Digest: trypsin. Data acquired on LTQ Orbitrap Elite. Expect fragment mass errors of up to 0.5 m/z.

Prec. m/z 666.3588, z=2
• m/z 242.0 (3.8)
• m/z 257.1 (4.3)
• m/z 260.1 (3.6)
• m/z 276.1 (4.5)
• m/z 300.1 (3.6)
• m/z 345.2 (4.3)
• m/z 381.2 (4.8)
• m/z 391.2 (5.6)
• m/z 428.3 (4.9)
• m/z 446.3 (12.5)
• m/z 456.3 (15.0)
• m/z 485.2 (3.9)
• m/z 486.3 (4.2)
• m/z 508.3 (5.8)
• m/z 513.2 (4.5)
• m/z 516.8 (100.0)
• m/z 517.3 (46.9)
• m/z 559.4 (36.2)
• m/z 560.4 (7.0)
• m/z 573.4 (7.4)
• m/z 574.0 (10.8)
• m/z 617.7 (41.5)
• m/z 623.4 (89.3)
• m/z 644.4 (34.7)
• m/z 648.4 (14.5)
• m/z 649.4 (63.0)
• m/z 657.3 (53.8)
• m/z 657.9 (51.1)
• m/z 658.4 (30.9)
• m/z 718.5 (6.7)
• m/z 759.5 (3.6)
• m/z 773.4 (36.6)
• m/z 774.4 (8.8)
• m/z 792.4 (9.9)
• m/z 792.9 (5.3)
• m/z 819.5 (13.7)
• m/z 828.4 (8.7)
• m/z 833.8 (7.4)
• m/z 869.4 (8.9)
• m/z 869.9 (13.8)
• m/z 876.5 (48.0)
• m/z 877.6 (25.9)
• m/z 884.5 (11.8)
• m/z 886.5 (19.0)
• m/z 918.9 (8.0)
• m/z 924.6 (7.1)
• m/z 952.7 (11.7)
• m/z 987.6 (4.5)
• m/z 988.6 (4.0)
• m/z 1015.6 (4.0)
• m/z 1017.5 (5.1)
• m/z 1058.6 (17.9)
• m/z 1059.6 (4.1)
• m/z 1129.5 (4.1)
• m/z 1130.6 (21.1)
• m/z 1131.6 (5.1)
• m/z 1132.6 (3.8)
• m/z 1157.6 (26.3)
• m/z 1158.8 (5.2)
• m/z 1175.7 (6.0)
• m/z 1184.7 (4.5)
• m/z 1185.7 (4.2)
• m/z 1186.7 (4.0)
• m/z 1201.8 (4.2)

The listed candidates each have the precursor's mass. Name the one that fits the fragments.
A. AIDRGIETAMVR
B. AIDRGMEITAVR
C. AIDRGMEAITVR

Best fit: B

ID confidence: 0.99
Fragment assignments:
| m/z | ion |
|---|---|
| 257.1 | y2-NH3 |
| 300.1 | b3 |
| 345.2 | y3 |
| 446.3 | y4 |
| 456.3 | b4 |
| 513.2 | b5 |
| 516.8 | y9^2+ |
| 559.4 | y5 |
| 560.4 | y5 13C |
| 644.4 | b6 |
| 657.3 | precursor-H2O^2+ |
| 773.4 | b7 |
| 774.4 | b7 13C |
| 819.5 | y7 |
| 869.4 | b8-NH3 |
| 876.5 | y8 |
| 877.6 | y8 13C |
| 886.5 | b8 |
| 987.6 | b9 |
| 1015.6 | y9-NH3 |
| 1058.6 | b10 |
| 1059.6 | b10 13C |
| 1130.6 | y10-NH3 |
| 1131.6 | y10-NH3 13C |
| 1157.6 | b11 |
| 1158.8 | b11 13C |